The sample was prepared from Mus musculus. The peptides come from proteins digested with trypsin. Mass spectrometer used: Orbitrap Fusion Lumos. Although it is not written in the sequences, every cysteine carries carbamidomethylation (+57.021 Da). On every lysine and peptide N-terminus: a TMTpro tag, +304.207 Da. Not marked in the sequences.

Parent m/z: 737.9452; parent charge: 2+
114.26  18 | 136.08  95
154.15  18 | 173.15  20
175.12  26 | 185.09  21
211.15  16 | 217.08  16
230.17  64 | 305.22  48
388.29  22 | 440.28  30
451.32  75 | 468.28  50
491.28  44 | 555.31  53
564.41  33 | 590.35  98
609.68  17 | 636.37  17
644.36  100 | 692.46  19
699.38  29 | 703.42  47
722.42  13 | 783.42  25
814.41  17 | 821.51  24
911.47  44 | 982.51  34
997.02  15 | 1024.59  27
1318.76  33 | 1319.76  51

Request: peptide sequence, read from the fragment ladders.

The precursor, m/z 737.9452 with charge state 2+, has neutral mass 1473.876 Da.

Reading the y ions from the C-terminus, with water plus a proton (19.018) as the start:
y1 451.32: +432.30 = K(+304.21)
y2 564.41: +113.09 = L/I
y3 692.46: +128.05 = Q
y4 821.51: +129.05 = E
Final y -> MH+: 653.37 = a gap that this step does not resolve

The b-ion series, read from the N-terminus, with a start of 1.007 (one proton):
b1 468.28: +467.27 = Y with the terminal +304.21
b2 555.31: +87.03 = S
b4 783.42: +228.11 = a gap that may be D + L/I, or E + V, or M + P (this step gives no order)
b5 911.47: +128.05 = Q
What remains between the final b ion and the whole peptide (MH+, less water)? 545.40 = a gap that may be K(+304.21) + L/I (this step gives no order)

Given the precursor mass, the b ion at 555.31 and the y ion at 821.51 break bonds that are 99.07 apart: V

The assignment is YSVEQLK, and calculation gives its mass as 1473.869 Da. Telling L from I takes more than these masses.

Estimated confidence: near certain, 99%
Annotated peaks: 136.08 [immonium Y], 305.22 [intact tag], 440.28 [a1], 451.32 [y1], 468.28 [b1], 555.31 [b2], 564.41 [y2], 636.37 [b3-H2O], 692.46 [y3], 783.42 [b4], 821.51 [y4], 911.47 [b5]